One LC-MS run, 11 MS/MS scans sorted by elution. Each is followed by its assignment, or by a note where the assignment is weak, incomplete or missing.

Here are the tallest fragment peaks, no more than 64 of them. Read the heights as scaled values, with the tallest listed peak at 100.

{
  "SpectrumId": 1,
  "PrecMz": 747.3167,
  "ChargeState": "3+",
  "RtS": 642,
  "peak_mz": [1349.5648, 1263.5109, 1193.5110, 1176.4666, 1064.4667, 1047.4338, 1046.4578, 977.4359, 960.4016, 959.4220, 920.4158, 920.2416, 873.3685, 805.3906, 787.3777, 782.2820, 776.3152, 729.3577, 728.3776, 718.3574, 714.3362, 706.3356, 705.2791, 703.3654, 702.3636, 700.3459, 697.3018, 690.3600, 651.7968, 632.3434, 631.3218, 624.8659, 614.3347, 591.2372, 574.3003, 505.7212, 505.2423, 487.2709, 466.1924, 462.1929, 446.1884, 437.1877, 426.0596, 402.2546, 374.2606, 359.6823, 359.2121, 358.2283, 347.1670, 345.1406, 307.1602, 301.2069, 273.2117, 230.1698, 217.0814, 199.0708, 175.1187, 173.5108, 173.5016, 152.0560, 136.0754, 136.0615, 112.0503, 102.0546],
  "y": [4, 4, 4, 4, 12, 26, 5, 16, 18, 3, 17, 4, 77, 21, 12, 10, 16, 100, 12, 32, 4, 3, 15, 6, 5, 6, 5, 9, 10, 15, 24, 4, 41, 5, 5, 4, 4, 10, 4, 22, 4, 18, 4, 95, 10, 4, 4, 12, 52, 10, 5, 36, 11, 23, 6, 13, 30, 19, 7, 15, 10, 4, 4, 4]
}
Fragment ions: 175.12 is y1+, 631.32 is b5+, 230.17 is tag ion, 805.39 is y7+, 920.42 is y8+, 358.23 is b2+, 787.38 is y7-H2O+, 102.05 is imm. E
What it could be:
* (tmt)-GAGDTDEEGEEDAFEDAPR at M+1 [very low]
* (tmt)-PSC(cam)C(cam)QTTC(cam)C(cam)RTTC(cam)YR [very low]
More than one sequence is compatible with the scan.

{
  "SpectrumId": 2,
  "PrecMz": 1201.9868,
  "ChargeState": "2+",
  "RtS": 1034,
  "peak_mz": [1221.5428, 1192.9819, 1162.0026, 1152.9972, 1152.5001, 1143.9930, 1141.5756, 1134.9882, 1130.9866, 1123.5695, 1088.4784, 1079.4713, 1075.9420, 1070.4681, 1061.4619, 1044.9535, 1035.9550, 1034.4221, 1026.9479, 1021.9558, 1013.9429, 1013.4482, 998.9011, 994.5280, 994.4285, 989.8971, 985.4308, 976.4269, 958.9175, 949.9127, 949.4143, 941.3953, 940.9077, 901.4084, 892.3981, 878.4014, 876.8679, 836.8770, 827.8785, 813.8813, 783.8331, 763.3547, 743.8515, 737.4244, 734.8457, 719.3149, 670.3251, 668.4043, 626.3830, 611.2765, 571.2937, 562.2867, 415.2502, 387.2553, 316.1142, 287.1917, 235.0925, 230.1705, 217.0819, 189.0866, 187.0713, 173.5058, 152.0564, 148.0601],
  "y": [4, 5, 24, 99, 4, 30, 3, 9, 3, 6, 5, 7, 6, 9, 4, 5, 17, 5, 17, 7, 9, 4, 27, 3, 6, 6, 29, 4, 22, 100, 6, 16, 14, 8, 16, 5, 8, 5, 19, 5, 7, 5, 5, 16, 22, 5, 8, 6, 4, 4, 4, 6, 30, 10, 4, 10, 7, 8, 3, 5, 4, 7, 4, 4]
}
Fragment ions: 949.91 is b15-H3PO4++, 1153.00 is p-H3PO4++, 415.25 is b2+, 985.43 is b16-H3PO4++, 998.90 is b15++, 734.85 is b11-H3PO4++, 827.88 is b13-H3PO4++, 1035.96 is b17-H3PO4++, 892.40 is b14-H3PO4++, 941.40 is b14++, 737.42 is b5-H3PO4+, 387.26 is a2+, 287.19 is b1+, 230.17 is tag ion, 876.87 is b13++, 670.33 is b10-H3PO4++, 783.83 is b11++, 235.09 is y2+, 1079.47 is b18-H3PO4++, 668.40 is b4+, 1123.57 is b8-H3PO4+, 1075.94 is b17-H2O++, 989.90 is b15-H2O++, 1192.98 is p-H2O++, 763.35 is b12-H3PO4++, 189.09 is int(TS), 1034.42 is b16++, 719.31 is b10++, 148.06 is y1+, 316.11 is int(EEG), 1221.54 is b8+, 187.07 is int(EG), 217.08 is y2-H2O+, 994.53 is b7-H3PO4+
What it could be:
* (tmt)-GQPRS(ph)QEESEEGEEDATSE [high]
Cleavages seen: 12 of 18

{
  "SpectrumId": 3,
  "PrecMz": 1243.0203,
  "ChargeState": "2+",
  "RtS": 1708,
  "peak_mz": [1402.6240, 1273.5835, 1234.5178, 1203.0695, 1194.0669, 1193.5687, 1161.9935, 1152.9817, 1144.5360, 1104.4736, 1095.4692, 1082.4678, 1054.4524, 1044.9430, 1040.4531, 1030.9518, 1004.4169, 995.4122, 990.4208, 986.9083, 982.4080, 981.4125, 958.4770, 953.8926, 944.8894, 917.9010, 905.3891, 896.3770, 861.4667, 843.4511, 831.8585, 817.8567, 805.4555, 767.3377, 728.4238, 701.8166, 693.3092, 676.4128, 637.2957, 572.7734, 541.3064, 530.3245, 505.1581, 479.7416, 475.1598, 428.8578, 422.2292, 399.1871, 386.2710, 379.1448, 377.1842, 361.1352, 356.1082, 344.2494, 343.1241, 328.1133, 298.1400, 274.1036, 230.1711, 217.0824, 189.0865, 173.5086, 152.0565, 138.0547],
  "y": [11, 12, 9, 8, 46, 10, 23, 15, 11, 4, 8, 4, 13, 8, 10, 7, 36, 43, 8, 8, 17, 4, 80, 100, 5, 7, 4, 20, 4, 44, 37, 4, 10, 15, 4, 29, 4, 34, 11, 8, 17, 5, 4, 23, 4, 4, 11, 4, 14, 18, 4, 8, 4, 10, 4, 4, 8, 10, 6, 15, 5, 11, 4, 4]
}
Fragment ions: 953.89 is b15++, 958.48 is b7+, 843.45 is b6+, 995.41 is b16-H2O++, 831.86 is b13++, 1004.42 is b16++, 701.82 is b11++, 1161.99 is b19++, 896.38 is b14++, 379.14 is y4+, 217.08 is int(TD), 1152.98 is b19-H2O++, 767.34 is b12++, 386.27 is b1+, 1273.58 is b10+, 1402.62 is b11+, 1144.54 is b9+, 637.30 is b10++, 274.10 is int(TN(deam)G), 1044.94 is b17-H2O++, 1095.47 is b18-H2O++, 361.14 is y4-H2O+, 230.17 is tag ion, 530.32 is b3+, 189.09 is int(TD-CO), 944.89 is b15-H2O++, 1104.47 is b18++, 728.42 is b5+, 505.16 is int(MEED), 693.31 is b11-NH3++
What it could be:
* (tmt)-RSGPTDDGEEEMEEDTVTN(deam)GS [fairly high]
Cleavages seen: 16 of 20

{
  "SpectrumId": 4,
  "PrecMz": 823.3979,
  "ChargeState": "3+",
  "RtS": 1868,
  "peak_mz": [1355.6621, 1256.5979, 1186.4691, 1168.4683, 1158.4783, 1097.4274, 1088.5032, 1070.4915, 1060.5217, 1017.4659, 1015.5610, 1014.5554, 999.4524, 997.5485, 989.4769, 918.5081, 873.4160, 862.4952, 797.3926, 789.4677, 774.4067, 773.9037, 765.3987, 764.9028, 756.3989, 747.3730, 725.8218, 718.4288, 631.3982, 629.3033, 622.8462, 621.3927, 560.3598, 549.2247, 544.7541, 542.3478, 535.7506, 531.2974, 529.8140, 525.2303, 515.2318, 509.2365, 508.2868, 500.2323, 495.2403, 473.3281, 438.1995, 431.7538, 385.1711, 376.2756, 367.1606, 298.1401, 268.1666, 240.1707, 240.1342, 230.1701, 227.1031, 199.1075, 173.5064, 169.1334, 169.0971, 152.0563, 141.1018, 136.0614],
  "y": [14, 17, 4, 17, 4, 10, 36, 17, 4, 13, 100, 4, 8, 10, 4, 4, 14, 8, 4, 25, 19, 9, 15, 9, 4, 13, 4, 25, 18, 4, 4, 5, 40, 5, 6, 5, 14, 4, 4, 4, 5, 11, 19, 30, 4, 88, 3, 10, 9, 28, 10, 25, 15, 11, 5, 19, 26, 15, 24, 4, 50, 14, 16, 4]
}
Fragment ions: 1015.56 is y8+, 473.33 is y2+, 169.10 is int(AP), 560.36 is y3+, 1088.50 is b10-H3PO4+, 376.28 is y1+, 227.10 is int(PE), 789.47 is y6+, 718.43 is y5+, 298.14 is int(PEA), 508.29 is y8++, 230.17 is tag ion, 631.40 is y4+, 1168.47 is b10-H2O+, 1256.60 is b12-H3PO4+, 141.10 is int(AP-CO), 268.17 is int(PAV), 199.11 is int(PE-CO), 1355.66 is b13-H3PO4+, 873.42 is b7-H3PO4+, 747.37 is b5+, 1017.47 is b9-H3PO4+, 997.55 is y8-H2O+, 1097.43 is b9-H2O+, 385.17 is int(PEAS), 542.35 is y3-H2O+, 240.13 is int(APA), 918.51 is y7+, 531.30 is b3+
What it could be:
* (tmt)-AETSEGS(ph)GSAPAVPEASASPK(tmt) [fairly high]
Cleavages seen: 10 of 20

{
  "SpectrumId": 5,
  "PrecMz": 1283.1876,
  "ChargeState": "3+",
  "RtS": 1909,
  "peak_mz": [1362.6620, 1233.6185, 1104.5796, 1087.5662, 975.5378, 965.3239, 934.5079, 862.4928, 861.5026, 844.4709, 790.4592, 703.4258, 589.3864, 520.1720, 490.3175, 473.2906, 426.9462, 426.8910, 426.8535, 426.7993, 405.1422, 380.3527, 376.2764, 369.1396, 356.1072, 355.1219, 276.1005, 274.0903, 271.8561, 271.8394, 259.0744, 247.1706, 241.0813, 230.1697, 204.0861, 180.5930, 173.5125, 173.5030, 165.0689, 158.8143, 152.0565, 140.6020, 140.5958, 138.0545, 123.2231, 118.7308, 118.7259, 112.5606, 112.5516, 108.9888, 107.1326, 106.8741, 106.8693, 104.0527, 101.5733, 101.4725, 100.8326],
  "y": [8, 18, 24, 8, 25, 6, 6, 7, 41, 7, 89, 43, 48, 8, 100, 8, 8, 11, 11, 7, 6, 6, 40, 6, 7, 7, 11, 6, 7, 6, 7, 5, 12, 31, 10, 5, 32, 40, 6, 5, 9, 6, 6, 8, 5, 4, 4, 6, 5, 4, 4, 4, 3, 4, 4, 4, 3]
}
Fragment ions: 490.32 is y2+, 790.46 is y5+, 589.39 is y3+, 703.43 is y4+, 861.50 is y6+, 376.28 is y1+, 230.17 is tag ion, 975.54 is y7+, 1104.58 is y8+, 1233.62 is y9+, 276.10 is b2+, 520.17 is b4+, 1087.57 is y8-NH3+, 1362.66 is y10+, 473.29 is y2-NH3+, 844.47 is y6-NH3+, 259.07 is b2-NH3+, 405.14 is b3+, 104.05 is imm. M
What it could be:
* M(ox)QEDEFDQGNQEQEDNSNAEMEEENASNVNK(tmt) [fairly high]
Cleavages seen: 13 of 30

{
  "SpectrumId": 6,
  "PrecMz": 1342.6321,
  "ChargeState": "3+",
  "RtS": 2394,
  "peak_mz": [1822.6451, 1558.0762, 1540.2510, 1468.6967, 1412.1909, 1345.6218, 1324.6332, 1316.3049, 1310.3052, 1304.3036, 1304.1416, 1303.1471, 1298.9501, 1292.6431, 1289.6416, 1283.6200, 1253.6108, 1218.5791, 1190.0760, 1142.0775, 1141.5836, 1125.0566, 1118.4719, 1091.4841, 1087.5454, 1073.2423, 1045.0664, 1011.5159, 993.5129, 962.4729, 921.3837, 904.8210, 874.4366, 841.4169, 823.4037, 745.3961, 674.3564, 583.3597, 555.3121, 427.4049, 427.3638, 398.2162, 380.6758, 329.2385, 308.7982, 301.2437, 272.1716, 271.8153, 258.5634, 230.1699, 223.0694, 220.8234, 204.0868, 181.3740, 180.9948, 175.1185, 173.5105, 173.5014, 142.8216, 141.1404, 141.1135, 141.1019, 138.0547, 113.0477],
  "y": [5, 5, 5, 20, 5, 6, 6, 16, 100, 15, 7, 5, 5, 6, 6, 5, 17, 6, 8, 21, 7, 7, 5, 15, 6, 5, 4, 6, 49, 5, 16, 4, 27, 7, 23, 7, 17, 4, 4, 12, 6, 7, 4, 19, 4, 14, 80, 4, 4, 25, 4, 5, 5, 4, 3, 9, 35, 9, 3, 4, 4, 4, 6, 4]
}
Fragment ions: 272.17 is y2+, 993.51 is y10-H3PO4+, 874.44 is b6+, 230.17 is tag ion, 823.40 is y8-H3PO4+, 1468.70 is y24++, 329.24 is b1+, 674.36 is b4+, 1253.61 is b18++, 921.38 is y8+, 1091.48 is y10+, 301.24 is a1+, 175.12 is y1+, 1190.08 is y20++, 1125.06 is b16++, 398.22 is y4-H3PO4+, 745.40 is b5+, 1087.55 is b15-H2O++, 1303.15 is b19++
What it could be:
* (tmt)-VSEEAESQQQWDTSK(tmt)GEQVSQNGLPAEQGS(ph)PR at M+1 [fairly high]
Cleavages seen: 13 of 31

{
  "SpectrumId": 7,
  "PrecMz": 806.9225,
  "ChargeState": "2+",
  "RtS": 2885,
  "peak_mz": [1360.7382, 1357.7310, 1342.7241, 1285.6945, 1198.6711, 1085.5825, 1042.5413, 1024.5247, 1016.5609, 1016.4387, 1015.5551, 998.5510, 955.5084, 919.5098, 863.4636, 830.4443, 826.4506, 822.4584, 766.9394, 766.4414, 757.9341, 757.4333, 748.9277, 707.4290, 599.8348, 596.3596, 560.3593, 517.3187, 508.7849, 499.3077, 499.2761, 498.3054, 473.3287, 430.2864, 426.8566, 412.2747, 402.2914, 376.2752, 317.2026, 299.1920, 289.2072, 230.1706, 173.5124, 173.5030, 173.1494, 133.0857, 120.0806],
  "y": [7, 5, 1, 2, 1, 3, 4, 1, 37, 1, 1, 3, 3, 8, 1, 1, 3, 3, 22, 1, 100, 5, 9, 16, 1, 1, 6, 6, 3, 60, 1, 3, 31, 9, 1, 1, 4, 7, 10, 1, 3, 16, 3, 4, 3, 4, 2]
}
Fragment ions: 757.93 is p-H3PO4++, 499.31 is b3-H3PO4+, 1016.56 is y7+, 473.33 is y2+, 707.43 is y4+, 230.17 is tag ion, 317.20 is b1+, 430.29 is b2+, 919.51 is y6+, 376.28 is y1+, 560.36 is y3+, 1042.54 is b8-H3PO4+, 402.29 is a2+, 289.21 is a1+, 1085.58 is y8-H3PO4+, 998.55 is y7-H2O+, 955.51 is b7-H3PO4+, 508.78 is y7++, 822.46 is y5+, 120.08 is imm. F, 596.36 is b4-H3PO4+, 412.27 is b2-H2O+, 1198.67 is y9-H3PO4+, 599.83 is y9-H3PO4++
What it could be:
* (tmt)-SIS(ph)PPDFSPK(tmt) [high]
Cleavages seen: 9 of 9

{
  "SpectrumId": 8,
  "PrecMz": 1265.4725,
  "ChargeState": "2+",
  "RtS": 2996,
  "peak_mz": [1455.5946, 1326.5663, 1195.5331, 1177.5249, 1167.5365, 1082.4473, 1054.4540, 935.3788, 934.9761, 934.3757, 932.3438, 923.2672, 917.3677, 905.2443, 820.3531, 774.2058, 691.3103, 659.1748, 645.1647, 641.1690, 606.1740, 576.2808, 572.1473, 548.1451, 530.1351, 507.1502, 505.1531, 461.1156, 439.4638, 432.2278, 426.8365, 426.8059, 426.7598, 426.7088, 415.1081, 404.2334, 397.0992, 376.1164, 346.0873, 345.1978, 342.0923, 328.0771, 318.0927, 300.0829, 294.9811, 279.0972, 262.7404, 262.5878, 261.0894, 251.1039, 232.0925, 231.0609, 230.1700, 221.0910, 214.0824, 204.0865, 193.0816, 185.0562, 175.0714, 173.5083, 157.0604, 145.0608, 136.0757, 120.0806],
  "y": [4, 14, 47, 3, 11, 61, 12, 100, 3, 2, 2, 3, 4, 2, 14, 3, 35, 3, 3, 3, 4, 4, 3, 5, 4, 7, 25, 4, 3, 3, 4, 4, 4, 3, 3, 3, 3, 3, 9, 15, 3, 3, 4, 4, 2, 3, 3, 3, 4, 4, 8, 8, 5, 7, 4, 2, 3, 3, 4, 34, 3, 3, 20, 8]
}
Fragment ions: 935.38 is b7+, 1082.45 is b8+, 1195.53 is b9+, 691.31 is b5+, 136.08 is imm. Y, 345.20 is b1+, 1326.57 is b10+, 820.35 is b6+, 1054.45 is a8+, 1167.54 is a9+, 346.09 is int(DDD), 120.08 is imm. F, 232.09 is y3-H2O+, 231.06 is int(DD), 221.09 is int(YG), 230.17 is tag ion, 175.07 is y2-H2O+, 300.08 is int(DDS-H2O), 251.10 is int(DY-CO), 917.37 is b7-H2O+, 261.09 is int(ME), 576.28 is b4+, 318.09 is int(DDS), 461.12 is int(DDDD), 1177.52 is b9-H2O+, 279.10 is int(DY), 193.08 is y2+, 432.23 is b2+, 145.06 is int(SG), 404.23 is a2+, 376.12 is int(MED)
What it could be:
* (tmt)-DSGSDEDFLMEDDDDSDYGSS [high]
Cleavages seen: 10 of 20

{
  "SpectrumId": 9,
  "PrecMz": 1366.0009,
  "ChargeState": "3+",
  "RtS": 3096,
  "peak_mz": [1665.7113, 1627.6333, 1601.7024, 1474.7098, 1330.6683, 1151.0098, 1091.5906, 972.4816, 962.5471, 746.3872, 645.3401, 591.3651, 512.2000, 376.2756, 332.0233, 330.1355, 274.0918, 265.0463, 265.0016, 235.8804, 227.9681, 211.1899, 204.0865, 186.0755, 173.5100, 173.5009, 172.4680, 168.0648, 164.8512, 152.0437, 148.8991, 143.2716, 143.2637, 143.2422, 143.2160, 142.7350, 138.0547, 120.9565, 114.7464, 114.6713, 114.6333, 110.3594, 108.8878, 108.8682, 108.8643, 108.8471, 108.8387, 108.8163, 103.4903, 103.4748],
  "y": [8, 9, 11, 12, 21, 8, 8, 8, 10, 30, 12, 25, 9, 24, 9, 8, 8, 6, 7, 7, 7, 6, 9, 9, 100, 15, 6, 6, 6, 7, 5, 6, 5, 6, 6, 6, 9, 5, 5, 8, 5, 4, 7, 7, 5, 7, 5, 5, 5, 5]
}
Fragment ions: 746.39 is b5+, 591.37 is y3+, 376.28 is y1+, 1330.67 is b11+, 1474.71 is b13+, 645.34 is b4+, 962.55 is y7+, 1091.59 is y8+, 972.48 is b7+
What it could be:
* (tmt)-SAQETPESSLAGSPDTESPVLVNDYEAESGNISQK(tmt) at M+1 [fairly high]
Cleavages seen: 9 of 34

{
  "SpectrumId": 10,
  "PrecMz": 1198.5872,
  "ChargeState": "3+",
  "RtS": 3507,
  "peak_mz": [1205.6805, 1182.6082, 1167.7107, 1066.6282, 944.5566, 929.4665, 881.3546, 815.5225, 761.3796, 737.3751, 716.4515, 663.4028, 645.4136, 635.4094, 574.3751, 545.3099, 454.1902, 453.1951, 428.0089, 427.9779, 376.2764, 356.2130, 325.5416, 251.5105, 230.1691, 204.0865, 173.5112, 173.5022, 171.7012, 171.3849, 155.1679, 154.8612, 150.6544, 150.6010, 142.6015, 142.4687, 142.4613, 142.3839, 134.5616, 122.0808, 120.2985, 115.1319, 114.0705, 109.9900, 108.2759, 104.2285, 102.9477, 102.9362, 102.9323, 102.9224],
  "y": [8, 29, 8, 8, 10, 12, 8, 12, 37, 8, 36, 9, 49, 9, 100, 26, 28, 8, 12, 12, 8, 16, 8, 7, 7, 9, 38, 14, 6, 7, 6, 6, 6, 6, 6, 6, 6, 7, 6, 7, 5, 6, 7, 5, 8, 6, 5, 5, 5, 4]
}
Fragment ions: 574.38 is y3+, 645.41 is y4+, 761.38 is b5+, 716.45 is y5+, 1182.61 is b10+, 454.19 is b2+, 356.21 is b2-H3PO4+, 815.52 is y6+, 929.47 is b7+, 944.56 is y7+, 663.40 is b5-H3PO4+, 376.28 is y1+, 230.17 is tag ion
What it could be:
* (tmt)-GS(ph)PPLPAGPVPSQDITLS(ph)SEEEAEVAAPTK(tmt) at M+1 [very low]
* (tmt)-GS(ph)PPLPAGPVPS(ph)QDITLSSEEEAEVAAPTK(tmt) at M+1 [very low]
* (tmt)-GS(ph)PPLPAGPVPSQDITLSS(ph)EEEAEVAAPTK(tmt) at M+1 [very low]
* (tmt)-GS(ph)PPLPAGPVPSQDIT(ph)LSSEEEAEVAAPTK(tmt) at M+1 [very low]
These differ only in where the modification sits.

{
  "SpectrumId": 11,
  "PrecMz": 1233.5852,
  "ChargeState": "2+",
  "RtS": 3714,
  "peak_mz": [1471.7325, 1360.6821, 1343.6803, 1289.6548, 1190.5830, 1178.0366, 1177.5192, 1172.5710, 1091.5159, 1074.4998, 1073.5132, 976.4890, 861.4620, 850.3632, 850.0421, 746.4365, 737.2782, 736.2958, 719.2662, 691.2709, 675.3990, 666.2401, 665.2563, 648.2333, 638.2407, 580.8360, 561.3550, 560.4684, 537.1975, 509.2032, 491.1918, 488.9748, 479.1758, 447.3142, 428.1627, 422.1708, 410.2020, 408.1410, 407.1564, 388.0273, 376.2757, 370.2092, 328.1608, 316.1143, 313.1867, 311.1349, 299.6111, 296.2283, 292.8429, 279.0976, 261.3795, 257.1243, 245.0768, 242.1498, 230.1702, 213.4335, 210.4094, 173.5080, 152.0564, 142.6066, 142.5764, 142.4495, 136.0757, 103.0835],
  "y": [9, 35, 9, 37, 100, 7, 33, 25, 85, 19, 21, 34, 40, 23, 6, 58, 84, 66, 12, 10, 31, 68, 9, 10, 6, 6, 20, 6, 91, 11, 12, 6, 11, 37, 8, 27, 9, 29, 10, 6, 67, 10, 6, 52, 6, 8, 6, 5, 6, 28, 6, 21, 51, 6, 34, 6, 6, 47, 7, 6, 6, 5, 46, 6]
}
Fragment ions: 1091.52 is y9+, 861.46 is y7+, 230.17 is tag ion, 976.49 is y8+, 1073.51 is y9-H2O+, 1074.50 is y9-NH3+
What it could be:
* (tmt)-SLSLC(cam)SC(cam)HISDDGINRM(ox)VR at M+1 [low]

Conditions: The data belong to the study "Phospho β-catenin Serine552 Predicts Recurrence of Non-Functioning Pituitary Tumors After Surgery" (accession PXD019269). Sample origin: Homo sapiens. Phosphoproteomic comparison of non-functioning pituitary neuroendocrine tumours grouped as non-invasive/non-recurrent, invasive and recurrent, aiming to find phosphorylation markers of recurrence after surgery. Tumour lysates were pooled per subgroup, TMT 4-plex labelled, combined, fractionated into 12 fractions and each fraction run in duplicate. SDS lysis of frozen tumour tissue, pooling per subgroup, trypsin digestion, TMT 4-plex labelling, basic pH RP fractionation into 12 fractions, TiO2 phosphopeptide enrichment; nanoLC-MS/MS on Orbitrap Fusion/Velos, HCD, data-dependent. Conditions of this sample: material: pituitary tumour tissue; clinical group: non-functioning pituitary tumour; extract: TiO2 phosphopeptide enrichment; tmt channels: non-invasive/non-recurrent (126), invasive (127, 129), recurrent (130); fraction: bRPLC fraction 6. Digestion enzyme: trypsin. Fragmented using HCD.